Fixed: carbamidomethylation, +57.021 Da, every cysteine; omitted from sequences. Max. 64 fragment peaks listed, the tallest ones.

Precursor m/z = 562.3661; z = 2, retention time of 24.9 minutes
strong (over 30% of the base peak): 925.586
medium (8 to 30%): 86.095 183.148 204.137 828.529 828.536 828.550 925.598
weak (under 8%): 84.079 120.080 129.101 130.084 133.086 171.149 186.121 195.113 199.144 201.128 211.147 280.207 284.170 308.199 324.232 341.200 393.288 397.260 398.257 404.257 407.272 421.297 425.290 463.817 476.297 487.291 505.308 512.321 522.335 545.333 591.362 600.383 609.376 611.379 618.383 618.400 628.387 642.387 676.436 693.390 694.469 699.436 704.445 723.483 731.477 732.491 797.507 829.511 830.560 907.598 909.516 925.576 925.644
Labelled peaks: 204.137: y2 | 404.257: y4 | 505.308: y5 | 618.383: y6 | 731.477: y7 | 828.529: y8 | 925.576: y9 | 199.144: b2 | 129.101: y1-H2O | 130.084: y1-NH3 | 487.291: y5-H2O | 600.383: y6-H2O | 907.598: y9-H2O | 171.149: a2 | 308.199: int(PPI) | 324.232: int(PIL) | 407.272: int(VPPI) | 512.321: int(PILTS) | 522.335: int(PPILT) | 609.376: int(PPILTS) | 84.079: immonium K-NH3 | 86.095: immonium L/I
Best match: VVPPILTSLGK (near certain)
Modifications: none | Molecular formula: C53H94N12O14 | Theoretical neutral mass: 1122.7012 Da | Precursor error: +14.6 ppm | Matched intensity: 30% | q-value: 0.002 | Protein's organism: Schistosoma haematobium | Order taken from the database: S8-L9, G10-K11

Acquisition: Biological source: Schistosoma haematobium. Adult/egg ES from 72 h serum-free Basch culture, tegument by freeze/thaw/vortex, SEA by urea/SDS lysis; OFFGEL fractionation (24 fractions) or in-solution trypsin digest; C18 nanoLC, TripleTOF 5600 DDA (IDA, top 20). Sample details: run type: fraction series; strain: Egyptian strain; extract: OFFGEL fraction, trypsin digest; fraction: 22. The peptides come from proteins digested with trypsin. The mass spectrometer was TripleTOF 5600.